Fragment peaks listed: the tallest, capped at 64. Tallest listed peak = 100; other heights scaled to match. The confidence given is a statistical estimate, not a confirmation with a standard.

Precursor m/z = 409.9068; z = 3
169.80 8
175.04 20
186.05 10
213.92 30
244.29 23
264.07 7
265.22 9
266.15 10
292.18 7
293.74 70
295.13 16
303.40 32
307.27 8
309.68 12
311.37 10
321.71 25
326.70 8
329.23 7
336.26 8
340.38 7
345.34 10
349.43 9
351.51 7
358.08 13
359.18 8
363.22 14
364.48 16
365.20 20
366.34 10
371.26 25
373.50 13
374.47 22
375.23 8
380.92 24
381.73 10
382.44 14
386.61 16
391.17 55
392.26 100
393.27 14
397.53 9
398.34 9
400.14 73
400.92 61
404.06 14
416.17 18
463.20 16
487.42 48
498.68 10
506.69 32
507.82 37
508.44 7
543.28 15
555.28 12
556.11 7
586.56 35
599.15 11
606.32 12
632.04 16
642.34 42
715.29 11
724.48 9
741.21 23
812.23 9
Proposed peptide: NVLDTVVALQR - near certain
PTMs: none
Monoisotopic mass: 1226.6983 Da
Precursor mass error: +0.2 ppm
Matched intensity: 36%
Bond coverage: 7 of 10
Observed mass: 1226.699 Da
Order not shown by the fragments: N1-V2, L3-T5
What each peak is: 175.04 = y1+ | 186.05 = a2+ | 213.92 = b2+ | 244.29 = y4++ | 293.74 = y5++ | 303.40 = y2+ | 321.71 = b6++ | 371.26 = b7++ | 404.06 = prec-H2O+++ | 416.17 = y3+ | 463.20 = b9++ | 487.42 = y4+ | 507.82 = y9++ | 543.28 = b5+ | 586.56 = y5+ | 642.34 = b6+

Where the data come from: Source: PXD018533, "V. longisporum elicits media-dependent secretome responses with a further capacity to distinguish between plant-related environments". The sample material stems from Verticillium longisporum. The study compares the secreted proteins (exoproteome) of the vascular plant pathogen Verticillium longisporum grown in different media, including non-plant media, pectin-rich simulated xylem medium and xylem sap extracted from Brassica napus. Pre-grown mycelium was shifted into each medium for four days, and supernatant proteins were analysed by gel-based label-free LC-MS/MS. Recorded for this sample: strain: Vl43; material: culture supernatant (exoproteome); medium: simulated xylem medium; time: 4 days in test medium after 4 days pre-culture. The proteins underwent trypsin digestion. Instrument used: LTQ Orbitrap Velos. Fragmentation used: CID. Low-resolution MS/MS; allow 0.5 m/z on fragment masses.